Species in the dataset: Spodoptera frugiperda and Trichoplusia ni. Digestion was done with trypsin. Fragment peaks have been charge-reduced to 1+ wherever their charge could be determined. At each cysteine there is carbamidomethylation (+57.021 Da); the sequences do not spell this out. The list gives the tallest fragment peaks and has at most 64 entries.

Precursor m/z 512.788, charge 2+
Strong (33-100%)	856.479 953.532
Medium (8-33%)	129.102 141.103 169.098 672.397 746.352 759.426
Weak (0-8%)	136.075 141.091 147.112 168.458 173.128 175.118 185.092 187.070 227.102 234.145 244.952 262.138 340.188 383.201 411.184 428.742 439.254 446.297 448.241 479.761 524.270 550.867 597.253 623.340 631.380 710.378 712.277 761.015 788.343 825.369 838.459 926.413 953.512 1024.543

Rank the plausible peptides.
1. APPSPELVSK | near certain

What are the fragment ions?
129.102,y1-18
141.103,a2
147.112,y1
169.098,b2
185.092,internal PS
227.102,internal PE
234.145,y2
340.188,internal PEL
428.742,y8^2
439.254,internal PELV
446.297,y4
524.270,internal PSPEL
623.340,internal PSPELV
672.397,y6
759.426,y7
856.479,y8
953.532,y9

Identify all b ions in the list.
b2.